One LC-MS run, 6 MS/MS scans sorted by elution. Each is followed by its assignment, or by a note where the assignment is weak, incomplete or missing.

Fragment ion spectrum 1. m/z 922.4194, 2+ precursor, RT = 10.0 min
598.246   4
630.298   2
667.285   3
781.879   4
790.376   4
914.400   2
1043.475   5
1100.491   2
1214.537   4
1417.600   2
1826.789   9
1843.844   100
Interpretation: VQTVSDGGGPEAQQGNGSR, probability 60%; alternatively anything else, probability 40%
Interpreted peaks: 1843.844 = p, 1043.475 = y10, 1214.537 = y13, 630.298 = b6, 1100.491 = y11

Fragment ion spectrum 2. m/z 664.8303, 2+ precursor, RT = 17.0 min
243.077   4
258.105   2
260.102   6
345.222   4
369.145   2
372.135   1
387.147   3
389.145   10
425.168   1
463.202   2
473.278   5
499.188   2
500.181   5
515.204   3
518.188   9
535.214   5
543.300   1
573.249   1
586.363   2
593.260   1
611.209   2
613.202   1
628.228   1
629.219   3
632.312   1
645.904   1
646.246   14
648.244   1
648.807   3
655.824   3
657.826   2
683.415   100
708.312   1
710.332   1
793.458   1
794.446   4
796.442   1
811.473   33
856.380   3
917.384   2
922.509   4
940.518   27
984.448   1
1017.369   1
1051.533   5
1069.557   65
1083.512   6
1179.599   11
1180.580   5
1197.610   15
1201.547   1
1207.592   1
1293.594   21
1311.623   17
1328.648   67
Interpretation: MQEEQPLQVAR, probability 99%
Interpreted peaks: 683.415 = y6, 1328.648 = p, 1069.557 = y9, 811.473 = y7, 940.518 = y8, 1197.610 = y10, 646.246 = b5, 1179.599 = y10-H2O, 389.145 = b3, 518.188 = b4, 260.102 = b2, 1083.512 = b9, 473.278 = y4, 1180.580 = y10-NH3, 500.181 = b4-H2O, 922.509 = y8-H2O, 794.446 = y7-NH3, 243.077 = b2-NH3, 345.222 = y3, 856.380 = b7, 629.219 = b5-NH3, 655.824 = p-H2O²⁺, 387.147 = int QEE, 515.204 = int QEEQ, 258.105 = int QE, 586.363 = y5

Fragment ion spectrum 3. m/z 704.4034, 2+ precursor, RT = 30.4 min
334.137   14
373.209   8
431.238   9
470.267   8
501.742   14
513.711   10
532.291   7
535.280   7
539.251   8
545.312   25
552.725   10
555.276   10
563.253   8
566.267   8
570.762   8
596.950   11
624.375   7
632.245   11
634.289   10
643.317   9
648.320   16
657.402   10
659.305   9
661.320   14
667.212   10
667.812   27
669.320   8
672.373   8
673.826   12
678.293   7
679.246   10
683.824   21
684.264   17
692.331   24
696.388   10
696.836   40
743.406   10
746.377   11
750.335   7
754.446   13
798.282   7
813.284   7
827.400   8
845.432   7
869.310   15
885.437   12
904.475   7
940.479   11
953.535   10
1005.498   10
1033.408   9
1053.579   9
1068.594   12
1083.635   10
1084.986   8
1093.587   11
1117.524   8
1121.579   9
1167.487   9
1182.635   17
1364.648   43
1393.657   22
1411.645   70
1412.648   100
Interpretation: LINNPLAQLQQR, probability 90%
Interpreted peaks: 743.406 = y6, 953.535 = y8, 431.238 = y3, 672.373 = y5, 535.280 = b5-NH3

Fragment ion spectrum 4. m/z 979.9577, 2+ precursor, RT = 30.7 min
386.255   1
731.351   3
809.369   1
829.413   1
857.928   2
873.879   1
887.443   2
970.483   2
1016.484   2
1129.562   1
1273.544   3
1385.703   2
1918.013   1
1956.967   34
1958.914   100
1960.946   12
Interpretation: VIEESKPDGWDDWLNR, probability 60%; alternatively anything else, probability 40%
Interpreted peaks: 1958.914 = p, 1273.544 = y10, 873.879 = y14²⁺, 809.369 = y13²⁺

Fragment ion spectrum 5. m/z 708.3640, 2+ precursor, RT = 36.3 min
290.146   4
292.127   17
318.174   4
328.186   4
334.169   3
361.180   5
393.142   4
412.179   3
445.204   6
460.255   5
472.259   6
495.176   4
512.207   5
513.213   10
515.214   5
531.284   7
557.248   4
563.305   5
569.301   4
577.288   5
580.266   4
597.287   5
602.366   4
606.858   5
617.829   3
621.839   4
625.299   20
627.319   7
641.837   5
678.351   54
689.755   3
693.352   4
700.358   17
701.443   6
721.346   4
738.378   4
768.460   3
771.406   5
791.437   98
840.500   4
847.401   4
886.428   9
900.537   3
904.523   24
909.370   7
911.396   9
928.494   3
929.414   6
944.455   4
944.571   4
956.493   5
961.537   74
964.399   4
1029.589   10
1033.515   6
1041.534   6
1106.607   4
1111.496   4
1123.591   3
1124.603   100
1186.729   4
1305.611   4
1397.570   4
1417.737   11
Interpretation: YQYGILFAVADR, probability 99%
Interpreted peaks: 1124.603 = y10, 791.437 = y7, 961.537 = y9, 678.351 = y6, 904.523 = y8, 625.299 = b5, 292.127 = b2, 531.284 = y5, 460.255 = y4, 956.493 = b8, 512.207 = b4, 361.180 = y3, 1106.607 = y10-H2O, 495.176 = b4-NH3, 290.146 = y2, 721.346 = b6-NH3, 738.378 = b6, 617.829 = y11-H2O²⁺

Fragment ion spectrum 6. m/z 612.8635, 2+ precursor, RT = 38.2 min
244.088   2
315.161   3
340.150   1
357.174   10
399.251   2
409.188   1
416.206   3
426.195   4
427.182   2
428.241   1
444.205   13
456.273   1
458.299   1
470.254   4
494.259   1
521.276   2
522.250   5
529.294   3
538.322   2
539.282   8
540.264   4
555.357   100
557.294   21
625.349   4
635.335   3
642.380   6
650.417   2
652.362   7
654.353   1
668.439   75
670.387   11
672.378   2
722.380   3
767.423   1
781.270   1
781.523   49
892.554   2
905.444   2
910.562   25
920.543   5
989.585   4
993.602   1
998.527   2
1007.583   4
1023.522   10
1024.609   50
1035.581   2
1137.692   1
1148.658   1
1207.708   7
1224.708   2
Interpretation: SINELLPLLGR, probability 99%
Interpreted peaks: 555.357 = y5, 668.439 = y6, 1024.609 = y9, 781.523 = y7, 910.562 = y8, 557.294 = b5, 444.205 = b4, 357.174 = int INE, 539.282 = b5-H2O, 652.362 = b6-H2O, 1007.583 = y9-NH3, 426.195 = b4-H2O, 540.264 = b5-NH3, 470.254 = int INEL, 529.294 = a5, 315.161 = b3, 427.182 = b4-NH3, 892.554 = y8-H2O, 1137.692 = y10, 993.602 = b9, 458.299 = y4, 767.423 = b7

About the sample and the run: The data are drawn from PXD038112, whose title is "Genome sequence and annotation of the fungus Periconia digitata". The sample was sourced from Periconia digitata. Digested with trypsin. Run on timsTOF Pro.